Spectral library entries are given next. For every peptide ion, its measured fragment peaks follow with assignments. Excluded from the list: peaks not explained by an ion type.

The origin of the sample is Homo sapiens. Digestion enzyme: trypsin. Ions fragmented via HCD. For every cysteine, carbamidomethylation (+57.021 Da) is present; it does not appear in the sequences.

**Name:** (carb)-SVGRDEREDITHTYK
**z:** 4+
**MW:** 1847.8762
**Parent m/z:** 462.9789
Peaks
m/z 110.072 (I=100.00) <Imm-H>
m/z 431.215 (I=62.55) <y10 3+>
m/z 558.267 (I=51.17) <b5>
m/z 544.245 (I=47.63) <b9 2+>
m/z 129.103 (I=43.70) <y1-H2O>
m/z 147.113 (I=35.62) <y1>
m/z 130.087 (I=24.12) <y1-NH3>
m/z 651.310 (I=23.02) <b11 2+>
m/z 411.224 (I=20.24) <y3>
m/z 136.076 (I=19.69) <Imm-Y>
m/z 458.726 (I=15.71) <precursor-NH3 4+>
m/z 274.645 (I=15.32) <y4 2+>
m/z 458.473 (I=13.05) <precursor-H2O 4+>
m/z 642.302 (I=12.39) <b11-H2O 2+>
m/z 239.115 (I=12.13) <TH internal>
m/z 548.286 (I=12.11) <y4>
m/z 649.330 (I=10.34) <y5>
m/z 600.781 (I=10.33) <b10 2+>
m/z 530.222 (I=9.80) <DERE internal>
m/z 535.730 (I=9.67) <b9-NH3 2+>
m/z 310.177 (I=8.82) <y2>
m/z 102.056 (I=7.82) <Imm-E>
m/z 540.593 (I=7.43) <y13 3+>
m/z 573.626 (I=6.95) <y14 3+>
m/z 131.046 (I=5.02) <b1>
m/z 513.910 (I=4.94) <b13 3+>
m/z 541.239 (I=3.63) <b5-NH3>
m/z 325.170 (I=3.63) <y5 2+>
m/z 381.711 (I=3.44) <y6 2+>
P(correct): 0.99

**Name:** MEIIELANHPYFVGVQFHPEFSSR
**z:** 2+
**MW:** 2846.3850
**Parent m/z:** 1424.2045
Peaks
m/z 261.092 (I=100.00) <b2>
m/z 374.176 (I=52.34) <b3>
m/z 722.351 (I=48.58) <y6>
m/z 233.097 (I=46.83) <a2>
m/z 233.130 (I=39.48) <PY-CO internal>
m/z 243.135 (I=39.23) <EI internal>
m/z 110.072 (I=38.13) <Imm-H>
m/z 120.082 (I=26.93) <Imm-F>
m/z 496.254 (I=26.71) <y4>
m/z 261.124 (I=23.30) <PY internal>
m/z 1796.888 (I=22.60) <y15>
m/z 215.140 (I=21.66) <EI-CO internal>
m/z 235.121 (I=16.61) <HP internal>
m/z 356.220 (I=16.10) <EII internal>
m/z 199.181 (I=15.81) <II-CO internal>
m/z 136.076 (I=15.17) <Imm-Y>
m/z 227.104 (I=14.84) <PE internal>
m/z 243.081 (I=11.53) <b2-H2O>
m/z 408.192 (I=11.16) <PYF internal>
m/z 859.417 (I=11.16) <y7>
m/z 199.109 (I=10.94) <PE-CO internal>
m/z 219.150 (I=9.77) <FV-CO internal>
m/z 227.176 (I=9.27) <II internal>
m/z 356.167 (I=8.80) <b3-H2O>
m/z 1290.622 (I=8.51) <y11>
m/z 616.309 (I=8.46) <b5>
m/z 175.120 (I=7.90) <y1>
m/z 487.262 (I=7.52) <b4>
m/z 252.111 (I=7.28) <NH internal>
m/z 245.130 (I=4.78) <y2-NH3>
m/z 1051.527 (I=4.48) <b9>
m/z 338.209 (I=4.26) <EII-H2O internal>
m/z 158.093 (I=4.14) <y1-NH3>
m/z 157.098 (I=3.97) <VG internal>
m/z 349.185 (I=3.96) <y3>
m/z 247.146 (I=3.76) <FV internal>
m/z 705.324 (I=3.74) <y6-NH3>
P(correct): 0.98